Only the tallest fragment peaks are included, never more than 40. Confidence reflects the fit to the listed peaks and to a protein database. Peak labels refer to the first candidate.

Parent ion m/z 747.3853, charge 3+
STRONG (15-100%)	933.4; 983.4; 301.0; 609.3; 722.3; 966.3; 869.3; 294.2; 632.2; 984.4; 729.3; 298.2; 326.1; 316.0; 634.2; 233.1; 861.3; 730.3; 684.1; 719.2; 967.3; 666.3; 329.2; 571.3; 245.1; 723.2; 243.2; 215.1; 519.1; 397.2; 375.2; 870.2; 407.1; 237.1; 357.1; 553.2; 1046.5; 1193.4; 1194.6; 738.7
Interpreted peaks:
294.2	y2
407.1	y3
609.3	y5
722.3	y6
869.3	y7
983.4	y8
215.1	b2
329.2	b3
571.3	b5
684.1	b6
301.0	a3
723.2	y6 iso1
870.2	y7 iso1
984.4	y8 iso1
Best hit: TLNIELTEDEVNFISDIFK
Confidence in the match: 0.99
Mods: none
Formula: C101H158N22O35
Monoisotopic mass: 2239.1260 Da
Share of listed intensity explained: 40%
Cleavages seen: 10 of 18
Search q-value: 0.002
Source protein: Uncharacterized oxidoreductase YccK (yccK, P46905)
Taxon: Bacillus subtilis
Order not fixed by the main ion series: T1-L2, I4-E5, T7-V11, S15-D16, F18-K19

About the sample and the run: The sample comes from Bacillus subtilis subsp. subtilis NCIB 3610 = ATCC 6051 = DSM 10. Conditions of this sample: strain: NCIB 3610; material: pellicle biofilm cells; time: 28 h. Cleaved with trypsin. Fragmentation | HCD. Fragment tolerance: 0.5 m/z.